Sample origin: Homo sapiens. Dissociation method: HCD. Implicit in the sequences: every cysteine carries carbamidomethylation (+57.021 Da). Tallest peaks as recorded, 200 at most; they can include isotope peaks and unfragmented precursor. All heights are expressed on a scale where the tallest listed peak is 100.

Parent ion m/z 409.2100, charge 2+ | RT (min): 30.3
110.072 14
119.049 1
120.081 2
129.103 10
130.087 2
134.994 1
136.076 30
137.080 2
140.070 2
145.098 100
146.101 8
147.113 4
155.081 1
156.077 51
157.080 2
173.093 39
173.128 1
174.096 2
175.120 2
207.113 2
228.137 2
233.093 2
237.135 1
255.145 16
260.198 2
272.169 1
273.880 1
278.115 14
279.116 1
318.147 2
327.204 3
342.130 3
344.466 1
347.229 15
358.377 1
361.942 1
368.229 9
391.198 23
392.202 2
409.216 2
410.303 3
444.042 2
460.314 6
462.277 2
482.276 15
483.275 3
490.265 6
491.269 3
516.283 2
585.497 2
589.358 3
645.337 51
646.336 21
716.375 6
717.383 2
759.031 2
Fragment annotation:
| m/z | ion |
|---|---|
| 156.077 | y(1) +H |
| 255.145 | y(2) +V |
| 368.229 | y(3) +L |
| 482.276 | y(4) +N |
| 645.337 | y(5) +Y |
| 716.375 | y(6) +A |
| 173.093 | b(2) +TA |
| 237.135 | y(2)-H2O |
| 155.081 | b(2)-H2O |
| 318.147 | b(3)-H2O |
| 145.098 | a(2) |
| 409.216 | prec^2 |
| 228.137 | internal NL |
| 278.115 | internal YN |
| 327.204 | internal NLV |
| 391.198 | internal YNL |
| 490.265 | internal YNLV |
| 110.072 | immonium H |
| 136.076 | immonium Y |
| 137.080 | immonium Y M+1 |
| 146.101 | a(2) M+1 |
| 157.080 | y(1) M+1 |
| 174.096 | b(2) M+1 |
| 279.116 | internal YN M+1 |
| 392.202 | internal YNL M+1 |
| 483.275 | y(4) M+1 |
| 491.269 | internal YNLV M+1 |
| 646.336 | y(5) M+1 |
| 717.383 | y(6) M+1 |
Peptide call: TAYNLVH
Chance of being right: 0.90
Modifications: none; Chemical formula: C37H56N10O11; Calculated mass: 816.4130 Da; Precursor mass error: -9.2 ppm; Share of listed intensity explained: 85%; Cleavages seen: 6 of 6; Protein's organism: Homo sapiens